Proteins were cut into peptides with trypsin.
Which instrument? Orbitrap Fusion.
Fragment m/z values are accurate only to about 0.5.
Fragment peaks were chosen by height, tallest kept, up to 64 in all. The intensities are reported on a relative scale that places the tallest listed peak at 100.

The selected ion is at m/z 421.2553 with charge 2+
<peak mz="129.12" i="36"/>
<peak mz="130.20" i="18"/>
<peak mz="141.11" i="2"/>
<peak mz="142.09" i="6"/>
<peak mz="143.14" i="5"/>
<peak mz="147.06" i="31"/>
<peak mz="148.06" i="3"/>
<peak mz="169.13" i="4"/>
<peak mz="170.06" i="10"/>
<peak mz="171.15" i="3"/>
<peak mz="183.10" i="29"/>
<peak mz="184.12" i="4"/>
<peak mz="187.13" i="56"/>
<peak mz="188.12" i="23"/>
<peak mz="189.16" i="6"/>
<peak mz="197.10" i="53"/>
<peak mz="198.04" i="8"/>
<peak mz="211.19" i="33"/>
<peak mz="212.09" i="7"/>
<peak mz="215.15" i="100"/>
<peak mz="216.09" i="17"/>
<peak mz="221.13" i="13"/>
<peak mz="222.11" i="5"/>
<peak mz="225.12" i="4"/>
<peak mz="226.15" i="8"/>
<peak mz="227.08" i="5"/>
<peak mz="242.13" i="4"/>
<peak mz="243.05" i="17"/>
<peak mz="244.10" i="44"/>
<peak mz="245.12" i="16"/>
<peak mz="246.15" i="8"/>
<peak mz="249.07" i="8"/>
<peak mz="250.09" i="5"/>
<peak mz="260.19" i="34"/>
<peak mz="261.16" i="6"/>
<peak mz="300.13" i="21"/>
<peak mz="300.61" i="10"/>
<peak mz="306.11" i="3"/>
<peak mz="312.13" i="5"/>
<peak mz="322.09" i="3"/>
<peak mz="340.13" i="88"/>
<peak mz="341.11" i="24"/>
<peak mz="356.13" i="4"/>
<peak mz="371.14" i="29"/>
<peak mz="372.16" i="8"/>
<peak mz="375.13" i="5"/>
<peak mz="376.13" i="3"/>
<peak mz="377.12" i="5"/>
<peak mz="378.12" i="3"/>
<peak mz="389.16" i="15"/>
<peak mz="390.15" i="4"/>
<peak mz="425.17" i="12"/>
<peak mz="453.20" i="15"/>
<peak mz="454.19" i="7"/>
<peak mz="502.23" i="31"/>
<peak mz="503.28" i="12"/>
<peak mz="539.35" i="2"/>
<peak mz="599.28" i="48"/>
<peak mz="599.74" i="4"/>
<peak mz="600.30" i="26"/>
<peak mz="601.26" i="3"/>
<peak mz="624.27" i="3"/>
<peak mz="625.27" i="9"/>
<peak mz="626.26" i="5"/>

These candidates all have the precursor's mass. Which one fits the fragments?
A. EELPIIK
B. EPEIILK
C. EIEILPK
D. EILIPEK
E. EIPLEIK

Select E (EIPLEIK). Matched b and y fragment ions: 3 for A, 5 for B, 6 for C, 6 for D and 9 for E.

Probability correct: 0.99
Identified fragments:
129.12	y1-H2O
147.06	y1
215.15	a2
225.12	b2-H2O
242.13	y2-H2O
243.05	b2
260.19	y2
300.13	y5²⁺
312.13	a3
322.09	b3-H2O
340.13	b3
371.14	y3-H2O
389.16	y3
390.15	y3 M+1
425.17	a4
453.20	b4
502.23	y4
503.28	y4 M+1
599.28	y5